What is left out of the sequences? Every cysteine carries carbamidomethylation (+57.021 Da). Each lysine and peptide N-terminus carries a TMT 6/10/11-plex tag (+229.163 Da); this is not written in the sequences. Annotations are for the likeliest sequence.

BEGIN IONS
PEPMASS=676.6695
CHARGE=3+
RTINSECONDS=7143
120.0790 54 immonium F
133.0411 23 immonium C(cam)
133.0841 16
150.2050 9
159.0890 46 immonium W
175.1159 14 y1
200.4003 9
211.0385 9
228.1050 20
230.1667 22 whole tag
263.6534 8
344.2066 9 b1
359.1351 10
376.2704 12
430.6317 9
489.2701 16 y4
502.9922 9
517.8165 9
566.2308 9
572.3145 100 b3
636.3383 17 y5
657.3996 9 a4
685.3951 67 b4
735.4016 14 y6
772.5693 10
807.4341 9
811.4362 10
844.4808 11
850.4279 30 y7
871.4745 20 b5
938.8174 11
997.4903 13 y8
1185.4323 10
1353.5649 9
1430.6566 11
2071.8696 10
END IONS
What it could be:
1) NLDLWCFDVFSLNR, 99%
PTMs: only the fixed ones | Chemical formula: C90[13C]4H139N22[15N]O25S | Calculated monoisotopic mass: 2027.0138 Da | Precursor mass error: -13.4 ppm | Intensity explained: 67% | Backbone bonds with an ion: 10 of 13 | From protein: Dual specificity calcium/calmodulin-dependent 3',5'-cyclic nucleotide phosphodiesterase 1B (Pde1b, Q01065) | Measured neutral mass: 2026.987 Da | Residues the ladder does not order: L2-D3, S11-N13

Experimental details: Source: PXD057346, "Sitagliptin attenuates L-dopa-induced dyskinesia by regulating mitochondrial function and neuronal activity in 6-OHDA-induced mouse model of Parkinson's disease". Source organism: Mus musculus. Recorded for this sample: run type: fraction series; material: striatum; mixed conditions: vehicle + L-dopa and sitagliptin + L-dopa; fraction: fraction 01. Digestion of the proteins employed trypsin. Note that the data were acquired on Orbitrap Exploris 240 with HCD fragmentation.